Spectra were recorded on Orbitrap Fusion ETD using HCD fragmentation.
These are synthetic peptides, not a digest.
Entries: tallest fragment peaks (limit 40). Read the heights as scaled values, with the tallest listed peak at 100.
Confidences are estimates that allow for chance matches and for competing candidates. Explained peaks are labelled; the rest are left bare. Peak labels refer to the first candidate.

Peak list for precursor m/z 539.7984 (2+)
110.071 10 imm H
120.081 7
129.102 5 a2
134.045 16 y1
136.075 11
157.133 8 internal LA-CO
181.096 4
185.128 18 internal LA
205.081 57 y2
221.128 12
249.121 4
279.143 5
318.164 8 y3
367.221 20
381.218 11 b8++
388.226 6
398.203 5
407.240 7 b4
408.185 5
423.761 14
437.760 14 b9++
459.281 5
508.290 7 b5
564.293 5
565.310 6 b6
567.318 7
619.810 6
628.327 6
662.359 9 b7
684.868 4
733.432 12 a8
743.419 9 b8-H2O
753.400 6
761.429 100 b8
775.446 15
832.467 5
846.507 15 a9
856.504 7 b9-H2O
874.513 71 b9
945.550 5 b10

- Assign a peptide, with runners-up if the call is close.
  - VGIHTGPVLAD (99%)

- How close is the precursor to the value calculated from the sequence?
  Taking 539.7982 as the calculated m/z, the error equals +0.4 ppm.

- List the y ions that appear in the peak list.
  y1, y2 and y3.

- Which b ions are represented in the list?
  b4, b5, b6, b7, b8, b9 and b10.